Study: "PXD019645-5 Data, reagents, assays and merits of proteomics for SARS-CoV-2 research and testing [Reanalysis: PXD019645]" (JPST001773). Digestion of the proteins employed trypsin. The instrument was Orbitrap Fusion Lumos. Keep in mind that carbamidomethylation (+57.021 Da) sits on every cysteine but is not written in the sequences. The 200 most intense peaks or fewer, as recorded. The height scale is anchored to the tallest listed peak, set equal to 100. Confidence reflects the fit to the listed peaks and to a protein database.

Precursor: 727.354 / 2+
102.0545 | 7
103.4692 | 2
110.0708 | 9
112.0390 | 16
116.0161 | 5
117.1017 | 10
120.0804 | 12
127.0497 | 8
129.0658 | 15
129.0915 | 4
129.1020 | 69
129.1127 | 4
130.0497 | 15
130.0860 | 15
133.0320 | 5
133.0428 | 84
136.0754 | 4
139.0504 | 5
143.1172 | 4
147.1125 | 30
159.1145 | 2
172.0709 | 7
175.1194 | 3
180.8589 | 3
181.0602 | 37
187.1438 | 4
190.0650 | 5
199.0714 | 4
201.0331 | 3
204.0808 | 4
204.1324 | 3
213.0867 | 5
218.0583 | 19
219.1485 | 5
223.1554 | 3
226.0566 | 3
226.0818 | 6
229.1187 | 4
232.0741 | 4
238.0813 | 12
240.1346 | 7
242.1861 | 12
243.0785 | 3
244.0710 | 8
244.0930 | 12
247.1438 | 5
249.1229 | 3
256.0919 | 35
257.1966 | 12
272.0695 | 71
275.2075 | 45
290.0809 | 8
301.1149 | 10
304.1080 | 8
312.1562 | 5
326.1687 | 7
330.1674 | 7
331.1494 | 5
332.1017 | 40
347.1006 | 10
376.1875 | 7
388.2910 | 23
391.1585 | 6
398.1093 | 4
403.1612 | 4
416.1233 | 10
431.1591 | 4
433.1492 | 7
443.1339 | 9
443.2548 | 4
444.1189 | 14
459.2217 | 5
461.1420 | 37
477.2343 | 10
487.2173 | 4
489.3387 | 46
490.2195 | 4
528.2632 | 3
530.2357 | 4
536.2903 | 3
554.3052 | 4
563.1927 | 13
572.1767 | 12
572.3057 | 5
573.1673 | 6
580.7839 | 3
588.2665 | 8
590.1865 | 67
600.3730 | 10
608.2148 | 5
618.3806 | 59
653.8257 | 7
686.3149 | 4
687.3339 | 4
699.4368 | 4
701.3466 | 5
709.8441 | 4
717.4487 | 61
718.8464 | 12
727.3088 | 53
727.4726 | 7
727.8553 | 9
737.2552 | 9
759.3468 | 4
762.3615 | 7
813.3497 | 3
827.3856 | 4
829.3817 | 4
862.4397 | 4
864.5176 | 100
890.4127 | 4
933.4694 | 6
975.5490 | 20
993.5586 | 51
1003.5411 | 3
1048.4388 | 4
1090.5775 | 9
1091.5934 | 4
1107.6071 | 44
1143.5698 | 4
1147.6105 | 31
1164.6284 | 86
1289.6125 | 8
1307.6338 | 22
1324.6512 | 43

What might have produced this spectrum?
[Acetyl]-SCGNEFVETLKK
Confidence: secure, 99%
Close rivals: nothing close

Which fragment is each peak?
m/z 102.0545: a1
m/z 120.0804: immonium F
m/z 129.1020: y1-H2O
m/z 130.0497: b1
m/z 130.0860: y1-NH3
m/z 133.0428: immonium C(cam)
m/z 147.1125: y1
m/z 172.0709: int GN
m/z 190.0650: int CG-CO
m/z 218.0583: int CG
m/z 219.1485: int FV-CO
m/z 226.0818: int NE-H2O
m/z 229.1187: int VE
m/z 242.1861: int LK
m/z 244.0930: int NE
m/z 247.1438: int FV
m/z 257.1966: y2-H2O
m/z 272.0695: b2-H2O
m/z 275.2075: y2
m/z 290.0809: b2
m/z 301.1149: int GNE
m/z 312.1562: int VET-H2O
m/z 330.1674: int VET
m/z 332.1017: int CGN
m/z 347.1006: b3
m/z 376.1875: int EFV
m/z 388.2910: y3
m/z 391.1585: int NEF
m/z 433.1492: a4
m/z 443.1339: b4-H2O
m/z 444.1189: b4-NH3
m/z 461.1420: b4
m/z 477.2343: int FVET
m/z 489.3387: y4
m/z 554.3052: y9²⁺
m/z 572.1767: b5-H2O
m/z 590.1865: b5
m/z 600.3730: y5-H2O
m/z 618.3806: y5
m/z 653.8257: y11-H2O²⁺
m/z 699.4368: y6-H2O
m/z 717.4487: y6
m/z 737.2552: b6
m/z 864.5176: y7
m/z 975.5490: y8-H2O
m/z 993.5586: y8
m/z 1090.5775: y9-NH3
m/z 1107.6071: y9
m/z 1164.6284: y10
m/z 1307.6338: y11-NH3
m/z 1324.6512: y11

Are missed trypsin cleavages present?
1 found, after K11.

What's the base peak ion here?
The peak at m/z 864.5176 is the ion y7, which here means the last 7 residues (FVETLKK), charge 1+.

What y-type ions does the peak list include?
y1, y2, y3, y4, y5, y6, y7, y8, y9, y10 and y11.